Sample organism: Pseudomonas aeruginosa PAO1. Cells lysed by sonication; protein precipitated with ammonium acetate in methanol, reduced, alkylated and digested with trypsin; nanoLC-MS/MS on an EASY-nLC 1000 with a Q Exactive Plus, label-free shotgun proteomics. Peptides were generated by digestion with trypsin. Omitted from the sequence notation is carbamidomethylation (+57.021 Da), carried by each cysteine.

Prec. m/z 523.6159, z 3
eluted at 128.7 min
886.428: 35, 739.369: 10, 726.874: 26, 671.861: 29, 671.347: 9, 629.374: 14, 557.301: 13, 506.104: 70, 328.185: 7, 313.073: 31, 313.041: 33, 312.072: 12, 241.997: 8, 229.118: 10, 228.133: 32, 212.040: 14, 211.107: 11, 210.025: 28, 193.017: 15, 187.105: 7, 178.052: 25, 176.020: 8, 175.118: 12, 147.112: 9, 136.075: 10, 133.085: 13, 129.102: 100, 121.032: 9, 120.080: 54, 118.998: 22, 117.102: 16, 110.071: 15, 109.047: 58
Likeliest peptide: VQLDVKFDFDKSK [fairly high, 90%]
Modifications: none | Elemental formula: C72H113N17O22 | Monoisotopic mass: 1567.8246 Da | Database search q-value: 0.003 | Taxon: Pseudomonas aeruginosa | Residues the ladder does not order: V1-Q2, L3-D4, V5-K6, D8-S12
Matched peaks: y(1)-H2O at 129.102, imm(F) at 120.080, y(7) at 886.428, b(2) at 228.133, y(12)-NH3²⁺ at 726.874, y(9)²⁺ at 557.301, b(2)-NH3 at 211.107, y(6) at 739.369, y(1) at 147.112, y(11)²⁺ at 671.347, int(LDV) at 328.185